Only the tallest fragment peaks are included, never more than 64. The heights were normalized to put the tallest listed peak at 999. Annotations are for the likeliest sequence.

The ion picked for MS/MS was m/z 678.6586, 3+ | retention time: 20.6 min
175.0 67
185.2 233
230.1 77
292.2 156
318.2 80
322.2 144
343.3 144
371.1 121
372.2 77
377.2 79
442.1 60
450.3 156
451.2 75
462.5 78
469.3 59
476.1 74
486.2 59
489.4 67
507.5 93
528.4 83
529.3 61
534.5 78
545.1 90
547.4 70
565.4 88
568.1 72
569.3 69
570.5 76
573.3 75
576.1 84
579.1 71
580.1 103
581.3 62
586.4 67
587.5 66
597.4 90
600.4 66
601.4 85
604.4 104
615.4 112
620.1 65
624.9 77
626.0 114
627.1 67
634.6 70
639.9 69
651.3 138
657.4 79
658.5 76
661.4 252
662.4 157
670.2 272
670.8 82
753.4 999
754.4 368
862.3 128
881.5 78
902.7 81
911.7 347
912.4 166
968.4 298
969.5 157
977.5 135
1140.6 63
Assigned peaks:
  486.2 y4
  573.3 y5 +S
  862.3 y8 +SSD
  977.5 y9 +D
  489.4 y9(2+)
  911.7 y17(2+)
  968.4 y18(2+) +I
  371.1 b4
  469.3 y4-NH3
  185.2 a2
  343.3 a4
Putative peptide: VITGKEDNAEDSSDSNPKK
Match confidence: 0.90
Not ruled out: none
Mods: none; Elemental formula: C82H136N24O36; Calculated monoisotopic mass: 2032.9549 Da; Precursor mass error: -0.5 ppm; Share of listed intensity explained: 21%; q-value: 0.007

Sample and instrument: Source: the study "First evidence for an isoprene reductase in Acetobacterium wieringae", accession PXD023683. Recorded for this sample: organism: enrichment culture (Acetobacterium wieringae and Comamonas sp.); material: cells; medium: H2/bicarbonate minimal medium; treatment: isoprene; time: 10 days. Digestion: trypsin. The measurements used Orbitrap Fusion Lumos as the mass spectrometer and HCD for fragmentation. Expect fragment mass errors of up to 0.5 m/z.